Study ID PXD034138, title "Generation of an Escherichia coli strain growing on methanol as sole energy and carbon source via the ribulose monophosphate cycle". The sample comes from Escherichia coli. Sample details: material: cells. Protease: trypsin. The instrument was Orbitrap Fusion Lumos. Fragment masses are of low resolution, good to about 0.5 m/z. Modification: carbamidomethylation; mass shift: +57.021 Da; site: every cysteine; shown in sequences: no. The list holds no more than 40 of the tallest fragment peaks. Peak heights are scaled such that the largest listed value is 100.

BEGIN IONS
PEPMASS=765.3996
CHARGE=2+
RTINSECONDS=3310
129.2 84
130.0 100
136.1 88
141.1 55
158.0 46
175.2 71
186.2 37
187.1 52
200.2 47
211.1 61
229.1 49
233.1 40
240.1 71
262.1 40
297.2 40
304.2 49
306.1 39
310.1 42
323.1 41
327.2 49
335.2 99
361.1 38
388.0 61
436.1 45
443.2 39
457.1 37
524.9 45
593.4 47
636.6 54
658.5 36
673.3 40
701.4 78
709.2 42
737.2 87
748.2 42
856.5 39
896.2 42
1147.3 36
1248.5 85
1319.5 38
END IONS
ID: LPATGSESNAGAVISR
Estimated probability: 0.90
PTMs: none
Monoisotopic mass: 1528.7845 Da
Precursor mass error: +0.1 ppm
Backbone bonds with an ion: 5 of 15
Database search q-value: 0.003
Protein's organism: Escherichia coli
Termini: one end was not made by the enzyme
Fragment matches: 175.2 = y1, 211.1 = b2, 262.1 = y2, 673.3 = y7, 1248.5 = y13, 1319.5 = y14